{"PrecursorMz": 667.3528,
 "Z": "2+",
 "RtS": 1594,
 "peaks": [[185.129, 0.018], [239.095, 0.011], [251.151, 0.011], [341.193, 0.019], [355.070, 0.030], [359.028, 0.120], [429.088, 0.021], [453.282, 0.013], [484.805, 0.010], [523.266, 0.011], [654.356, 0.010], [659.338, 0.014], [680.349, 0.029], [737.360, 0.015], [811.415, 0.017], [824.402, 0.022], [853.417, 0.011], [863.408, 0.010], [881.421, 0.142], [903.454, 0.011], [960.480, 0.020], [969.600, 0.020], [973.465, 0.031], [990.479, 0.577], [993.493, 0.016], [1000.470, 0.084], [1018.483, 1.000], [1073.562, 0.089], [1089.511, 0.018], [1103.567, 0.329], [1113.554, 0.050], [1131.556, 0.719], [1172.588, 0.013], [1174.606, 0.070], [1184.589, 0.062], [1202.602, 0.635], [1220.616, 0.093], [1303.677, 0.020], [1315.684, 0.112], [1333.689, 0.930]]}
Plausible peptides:
  SPRGPGQGSGHLAI	firm, 99%
Formula: C56H92N20O18
Theoretical neutral mass: 1332.6898 Da
Bonds covered: 8 of 13
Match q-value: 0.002
Order not shown by the fragments: S1-R3, G4-Q7
Fragment matches: b11 = 1018.48, precursor = 1333.69, b12 = 1131.56, b13 = 1202.60, a11 = 990.48, a12 = 1103.57, b10 = 881.42, b11-H2O = 1000.47, a13 = 1174.61, b13-H2O = 1184.59, b12-H2O = 1113.55, b7 = 680.35, b9 = 824.40, b3 = 341.19, y2-H2O = 185.13, b8 = 737.36, y4 = 453.28, int. HL = 251.15, y7 = 654.36, b10-H2O = 863.41

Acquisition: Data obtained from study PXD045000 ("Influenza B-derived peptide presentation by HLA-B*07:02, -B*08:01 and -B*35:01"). Origin (species): Homo sapiens. Cryomilled cell lysis, HLA-I immunoaffinity purification with W6/32, acid elution, RP-HPLC fractionation pooled into 9 pools, iRT peptides spiked; DDA LC-MS/MS on Q Exactive Plus. The analysis was done without digesting the sample with a protease.